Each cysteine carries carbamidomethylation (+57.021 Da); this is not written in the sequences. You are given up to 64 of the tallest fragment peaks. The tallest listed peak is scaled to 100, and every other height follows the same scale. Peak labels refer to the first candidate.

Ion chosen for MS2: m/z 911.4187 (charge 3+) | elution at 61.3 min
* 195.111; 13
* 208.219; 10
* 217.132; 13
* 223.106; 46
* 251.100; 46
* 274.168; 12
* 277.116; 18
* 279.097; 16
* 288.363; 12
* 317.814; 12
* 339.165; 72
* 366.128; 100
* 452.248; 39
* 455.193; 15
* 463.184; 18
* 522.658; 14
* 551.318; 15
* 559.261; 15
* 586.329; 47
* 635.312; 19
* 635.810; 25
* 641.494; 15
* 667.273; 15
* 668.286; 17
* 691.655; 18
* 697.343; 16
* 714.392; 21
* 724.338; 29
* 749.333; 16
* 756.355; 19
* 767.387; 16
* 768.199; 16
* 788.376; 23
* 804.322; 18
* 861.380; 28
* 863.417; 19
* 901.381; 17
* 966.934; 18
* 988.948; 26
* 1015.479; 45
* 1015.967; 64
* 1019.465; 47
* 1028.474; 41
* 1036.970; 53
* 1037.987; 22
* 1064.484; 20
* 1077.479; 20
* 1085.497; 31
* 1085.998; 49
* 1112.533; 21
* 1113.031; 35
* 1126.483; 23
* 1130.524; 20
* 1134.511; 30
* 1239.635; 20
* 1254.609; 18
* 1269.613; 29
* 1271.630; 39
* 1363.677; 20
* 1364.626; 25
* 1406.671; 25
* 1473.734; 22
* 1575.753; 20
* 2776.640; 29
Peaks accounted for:
y11 1363.68
y13 +PD 1575.75
y13^2+ 788.38
y16^2+ +PME[Carboxy] 988.95
y18^2+ +PP 1086.00
y19^2+ +P 1134.51
b2 +SY 251.10
b3 +D 366.13
b7 756.36
y6-H2O 714.39
y9-NH3 1112.53
y17-H2O^2+ 1028.47
y18-NH3^2+ 1077.48
a2 223.11
Best candidate: SYDVPPPPME[Carboxy]PDHPFYSNISKDR 0.30
Precursor neutral mass: 2731.234 Da

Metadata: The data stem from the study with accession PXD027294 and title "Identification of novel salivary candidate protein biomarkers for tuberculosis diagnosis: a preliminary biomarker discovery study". The sample is from Homo sapiens. The sample: material: saliva. Proteins were proteolysed with trypsin. These are HCD spectra acquired on Q Exactive.